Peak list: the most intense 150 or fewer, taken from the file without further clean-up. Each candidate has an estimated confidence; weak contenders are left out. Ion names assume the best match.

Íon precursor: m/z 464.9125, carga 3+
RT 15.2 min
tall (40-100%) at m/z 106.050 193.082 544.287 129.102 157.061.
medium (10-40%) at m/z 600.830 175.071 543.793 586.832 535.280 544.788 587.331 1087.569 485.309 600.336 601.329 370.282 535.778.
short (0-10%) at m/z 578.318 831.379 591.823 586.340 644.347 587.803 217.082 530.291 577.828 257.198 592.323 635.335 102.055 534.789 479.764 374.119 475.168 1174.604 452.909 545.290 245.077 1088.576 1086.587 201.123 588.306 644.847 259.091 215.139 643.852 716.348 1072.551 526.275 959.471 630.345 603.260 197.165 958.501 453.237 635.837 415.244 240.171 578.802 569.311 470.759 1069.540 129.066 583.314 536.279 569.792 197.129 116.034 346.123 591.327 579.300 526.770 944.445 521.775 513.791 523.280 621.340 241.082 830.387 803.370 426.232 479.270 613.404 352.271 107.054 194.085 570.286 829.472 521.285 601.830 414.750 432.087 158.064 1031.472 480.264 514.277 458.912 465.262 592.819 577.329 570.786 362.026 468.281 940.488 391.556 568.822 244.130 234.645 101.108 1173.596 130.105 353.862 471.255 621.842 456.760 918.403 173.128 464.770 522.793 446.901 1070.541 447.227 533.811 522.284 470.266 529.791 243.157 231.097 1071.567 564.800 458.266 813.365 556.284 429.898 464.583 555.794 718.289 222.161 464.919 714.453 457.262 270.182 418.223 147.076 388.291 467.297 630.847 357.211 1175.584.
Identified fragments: {"101.108": "a(1)", "102.055": "immonium E", "106.050": "y(1)", "107.054": "y(1) 13C", "129.102": "b(2)^2", "173.128": "internal-IS-CO", "175.071": "y(2)-H2O", "193.082": "y(2)", "194.085": "y(2) 13C", "201.123": "internal-IS", "217.082": "internal-TD", "231.097": "internal-EE-CO", "234.645": "b(4)-NH3^2", "240.171": "b(2)-NH3", "241.082": "internal-EE-H2O", "243.157": "b(4)^2", "244.130": "internal-N(deam)K", "245.077": "internal-DE", "257.198": "b(2)", "259.091": "internal-EE", "346.123": "internal-TDE", "352.271": "b(3)-H2O", "357.211": "internal-KLN(deam)", "370.282": "b(3)", "374.119": "internal-DEE", "415.244": "b(7)^2", "458.912": "p-H2O^3", "467.297": "b(4)-H2O", "468.281": "b(4)-NH3", "470.759": "b(8)-H2O^2", "475.168": "internal-TDEE", "479.764": "b(8)^2", "480.264": "b(8)^2 13C", "485.309": "b(4)", "535.280": "b(9)-H2O^2", "535.778": "b(9)-H2O^2 13C", "536.279": "b(9)-H2O^2 13C2", "544.287": "b(9)^2", "544.788": "b(9)^2 13C", "545.290": "b(9)^2 13C2", "591.823": "b(10)-H2O^2", "592.323": "b(10)-H2O^2 13C", "600.830": "b(10)^2", "601.329": "b(10)^2 13C", "601.830": "b(10)^2 13C2", "613.404": "b(5)", "635.335": "b(11)-H2O^2", "635.837": "b(11)-H2O^2 13C", "644.347": "b(11)^2", "644.847": "b(11)^2 13C", "714.453": "b(6)", "829.472": "b(7)", "1087.569": "b(9)", "1088.576": "b(9) 13C"}
Peptide matches:
- KKLN(deam)KTDEEISS: 99%
Modifications: deamidation on N4 | Molecular formula: C58H101N15O24 | Calculated monoisotopic mass: 1391.7144 Da | Intensity explained: 58% | Cleavages seen: 10 of 11 | From protein: Syntaxin-binding protein 1 (STXBP1, P61764) | Taxon: Homo sapiens | Precursor neutral mass: 1391.716 Da | Residues the ladder does not order: none

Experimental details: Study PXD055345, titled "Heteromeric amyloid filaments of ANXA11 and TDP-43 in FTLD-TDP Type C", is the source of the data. The sample material stems from Homo sapiens. The digest was prepared with chymotrypsin. MS/MS on Q Exactive Plus, fragmentation by HCD.